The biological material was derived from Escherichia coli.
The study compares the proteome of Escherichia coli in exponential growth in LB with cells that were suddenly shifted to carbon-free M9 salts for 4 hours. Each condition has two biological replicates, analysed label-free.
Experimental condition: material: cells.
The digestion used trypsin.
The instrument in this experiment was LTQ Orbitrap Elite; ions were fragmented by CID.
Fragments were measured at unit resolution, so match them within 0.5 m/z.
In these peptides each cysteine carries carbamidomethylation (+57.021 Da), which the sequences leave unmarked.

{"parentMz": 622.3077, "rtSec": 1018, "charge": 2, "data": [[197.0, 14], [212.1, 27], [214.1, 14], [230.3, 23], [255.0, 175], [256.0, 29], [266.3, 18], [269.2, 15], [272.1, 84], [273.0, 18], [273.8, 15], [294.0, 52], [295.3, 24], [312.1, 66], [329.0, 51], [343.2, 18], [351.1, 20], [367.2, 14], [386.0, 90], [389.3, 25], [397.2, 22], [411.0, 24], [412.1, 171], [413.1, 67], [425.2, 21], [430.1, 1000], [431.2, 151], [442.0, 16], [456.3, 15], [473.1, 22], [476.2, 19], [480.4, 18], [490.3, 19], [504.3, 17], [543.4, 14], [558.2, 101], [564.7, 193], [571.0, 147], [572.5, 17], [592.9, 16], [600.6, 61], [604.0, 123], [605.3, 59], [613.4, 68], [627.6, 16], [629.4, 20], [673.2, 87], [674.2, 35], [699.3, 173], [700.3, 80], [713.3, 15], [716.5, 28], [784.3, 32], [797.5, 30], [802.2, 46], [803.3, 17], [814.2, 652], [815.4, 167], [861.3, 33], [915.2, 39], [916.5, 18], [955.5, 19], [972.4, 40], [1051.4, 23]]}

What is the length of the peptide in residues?
11 residues in total.

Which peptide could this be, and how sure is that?
- DGRIEQDGTPR: very strong

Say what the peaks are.
255.0 = y2-NH3, 272.1 = y2, 312.1 = b3-NH3, 329.0 = b3, 412.1 = y4-H2O, 425.2 = b4-NH3, 430.1 = y4, 431.2 = y4 iso1, 564.7 = y10++, 673.2 = y6, 674.2 = y6 iso1, 699.3 = b6, 700.3 = b6 iso1, 784.3 = y7-H2O, 802.2 = y7, 803.3 = y7 iso1, 814.2 = b7, 815.4 = b7 iso1, 915.2 = y8, 972.4 = b9, 1051.4 = b10-H2O

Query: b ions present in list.
b3, b6, b7 and b9.

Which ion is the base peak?
m/z 430.1 represents y4, namely the last 4 residues (GTPR), charge 1+.

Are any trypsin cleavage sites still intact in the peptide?
1: after R3.

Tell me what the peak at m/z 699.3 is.
The peak at m/z 699.3 is b6: the first 6 residues (DGRIEQ), charge 1+.